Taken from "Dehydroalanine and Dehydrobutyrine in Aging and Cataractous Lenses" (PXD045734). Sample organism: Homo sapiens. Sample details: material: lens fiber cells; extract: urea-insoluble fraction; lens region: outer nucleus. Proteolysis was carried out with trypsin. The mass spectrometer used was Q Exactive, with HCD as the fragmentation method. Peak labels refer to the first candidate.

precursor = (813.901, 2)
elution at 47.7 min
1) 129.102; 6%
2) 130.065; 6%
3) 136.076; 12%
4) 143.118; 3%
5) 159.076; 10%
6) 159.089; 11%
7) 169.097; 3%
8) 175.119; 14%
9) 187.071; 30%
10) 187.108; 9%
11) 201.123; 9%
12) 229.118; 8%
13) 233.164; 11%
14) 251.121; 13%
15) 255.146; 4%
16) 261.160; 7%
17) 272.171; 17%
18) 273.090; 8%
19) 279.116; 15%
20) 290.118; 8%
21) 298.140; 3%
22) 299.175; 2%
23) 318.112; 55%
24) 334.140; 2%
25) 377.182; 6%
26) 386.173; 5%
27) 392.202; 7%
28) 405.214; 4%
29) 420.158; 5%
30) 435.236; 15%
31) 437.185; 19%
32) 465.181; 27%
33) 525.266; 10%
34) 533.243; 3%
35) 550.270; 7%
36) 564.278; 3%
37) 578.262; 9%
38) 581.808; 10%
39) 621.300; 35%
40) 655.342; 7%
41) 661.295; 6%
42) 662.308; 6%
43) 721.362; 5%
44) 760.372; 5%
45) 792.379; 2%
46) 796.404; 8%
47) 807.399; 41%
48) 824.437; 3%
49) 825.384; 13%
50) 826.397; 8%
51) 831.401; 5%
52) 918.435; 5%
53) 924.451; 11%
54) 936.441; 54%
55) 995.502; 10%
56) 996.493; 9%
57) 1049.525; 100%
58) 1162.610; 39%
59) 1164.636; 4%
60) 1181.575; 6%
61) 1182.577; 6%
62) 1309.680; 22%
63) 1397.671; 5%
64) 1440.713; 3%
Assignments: 175.12 y1, 272.17 y2, 435.24 y3, 564.28 y4, 621.30 y5, 807.40 y6, 936.44 y7, 1049.53 y8, 525.27 y8^2+, 1162.61 y9, 581.81 y9^2+, 1309.68 y10, 655.34 y10^2+, 1440.71 y11, 187.07 b2, 318.11 b3, 465.18 b4, 578.26 b5, 255.15 y2-NH3, 918.44 y7-H2O, 159.08 a2, 290.12 a3, 437.19 a4, 550.27 a5, 233.16 int. FI-CO, 251.12 int. MF-CO, 261.16 int. FI, 279.12 int. MF, 392.20 int. MFI, 136.08 immonium Y
Peptide matches: {"GEMFILEK(+58.01)GEYPR": 0.75}